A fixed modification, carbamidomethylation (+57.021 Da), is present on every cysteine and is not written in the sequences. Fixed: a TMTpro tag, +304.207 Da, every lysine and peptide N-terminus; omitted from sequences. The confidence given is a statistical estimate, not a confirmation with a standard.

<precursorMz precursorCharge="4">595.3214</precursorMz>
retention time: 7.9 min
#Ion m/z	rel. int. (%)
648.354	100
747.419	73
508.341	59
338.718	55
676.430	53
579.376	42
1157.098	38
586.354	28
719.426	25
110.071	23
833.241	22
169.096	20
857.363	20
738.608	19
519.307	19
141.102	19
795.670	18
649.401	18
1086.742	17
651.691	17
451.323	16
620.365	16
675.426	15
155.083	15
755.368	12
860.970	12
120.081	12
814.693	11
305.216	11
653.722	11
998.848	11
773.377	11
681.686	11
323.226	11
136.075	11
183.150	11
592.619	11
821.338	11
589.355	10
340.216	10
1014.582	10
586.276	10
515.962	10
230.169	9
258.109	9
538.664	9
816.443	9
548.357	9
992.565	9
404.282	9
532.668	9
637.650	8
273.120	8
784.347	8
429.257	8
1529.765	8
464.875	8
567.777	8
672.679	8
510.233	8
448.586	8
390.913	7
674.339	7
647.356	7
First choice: VDEVPGLSGQSDDVPAGK
Est. probability: 99%
Mods: only the fixed ones; Formula: C90[13C]14H170N22[15N]4O36; Error: -2.4 ppm; Explained intensity: 49%; Cleavages seen: 9 of 17; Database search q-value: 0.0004; Source protein: Breast carcinoma-amplified sequence 1 (BCAS1, O75363); Precursor neutral mass: 2377.256 Da; Residues whose order the peaks leave open: P5-L7, S8-V14
Annotated peaks: 141.10 [int. PA-CO], 155.08 [int. PG], 169.10 [int. PA], 273.12 [int. SGQ], 305.22 [intact tag], 338.72 [y4^2], 404.28 [b1], 451.32 [y1], 508.34 [y2], 519.31 [b2], 579.38 [y3], 620.37 [a3], 648.35 [b3], 674.34 [y11-NH3^2], 676.43 [y4], 719.43 [a4], 747.42 [b4], 1014.58 [b7]

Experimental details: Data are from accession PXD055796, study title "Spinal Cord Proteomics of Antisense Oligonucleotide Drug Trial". This sample is of Homo sapiens origin. Urea lysis, LysC/trypsin digestion, HLB desalting, TMT labelling with a pooled internal standard per batch, high-pH reversed-phase offline fractionation, nano C18 180-min gradient, data-dependent HCD MS/MS on Orbitrap Astral. Experimental condition: run type: fraction series; material: spinal cord tissue; extract: high-pH reversed-phase peptide fraction; fraction: 58. Protease used: trypsin. The measurements used Orbitrap Astral as the mass spectrometer and HCD for fragmentation.